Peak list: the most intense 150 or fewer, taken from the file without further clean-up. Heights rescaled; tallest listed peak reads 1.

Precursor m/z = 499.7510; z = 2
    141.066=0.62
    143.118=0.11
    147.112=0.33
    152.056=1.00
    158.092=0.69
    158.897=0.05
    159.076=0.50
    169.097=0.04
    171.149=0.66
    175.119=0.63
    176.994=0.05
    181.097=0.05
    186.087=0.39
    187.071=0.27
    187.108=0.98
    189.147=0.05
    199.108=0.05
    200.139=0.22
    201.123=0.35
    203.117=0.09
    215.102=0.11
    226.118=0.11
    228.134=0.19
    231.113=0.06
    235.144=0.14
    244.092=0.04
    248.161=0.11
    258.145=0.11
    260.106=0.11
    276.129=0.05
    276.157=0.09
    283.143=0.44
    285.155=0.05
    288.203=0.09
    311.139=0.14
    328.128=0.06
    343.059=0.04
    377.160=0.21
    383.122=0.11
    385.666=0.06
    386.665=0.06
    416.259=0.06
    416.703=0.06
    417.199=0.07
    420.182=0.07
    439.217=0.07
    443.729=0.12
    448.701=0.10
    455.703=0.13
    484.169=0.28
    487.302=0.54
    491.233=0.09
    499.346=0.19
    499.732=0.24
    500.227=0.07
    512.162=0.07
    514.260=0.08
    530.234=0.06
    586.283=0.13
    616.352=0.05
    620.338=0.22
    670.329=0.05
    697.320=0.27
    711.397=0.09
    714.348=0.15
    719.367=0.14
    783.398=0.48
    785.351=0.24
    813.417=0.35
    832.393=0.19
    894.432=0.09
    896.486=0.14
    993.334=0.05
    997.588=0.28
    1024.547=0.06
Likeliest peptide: NAVQFYEK, 99%
Bond coverage: 6 of 7 | Protein: N-terminal methionine N(alpha)-acetyltransferase NatE (CELE_F40F4.7, Q20220) | Protein's organism: Caenorhabditis elegans | Neutral mass: 997.487 Da
Interpreted peaks:
* 147.112 = y1
* 158.092 = a2
* 186.087 = b2
* 258.145 = y2-H2O
* 276.157 = y2
* 285.155 = b3
* 439.217 = y3
* 491.233 = p-NH3++
* 586.283 = y4
* 697.320 = y5-NH3
* 714.348 = y5
* 813.417 = y6

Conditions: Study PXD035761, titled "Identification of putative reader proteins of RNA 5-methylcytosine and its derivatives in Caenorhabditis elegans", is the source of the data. In terms of species, the sample is from Caenorhabditis elegans. Experimental condition: material: whole worm lysate, RNA bait pulldown; time: gravid adult; medium: NGM plates with E. coli HB101. The peptides come from proteins digested with trypsin. Acquired on Q Exactive. Where isotope peaks gave a fragment's charge, it was converted to its singly charged m/z.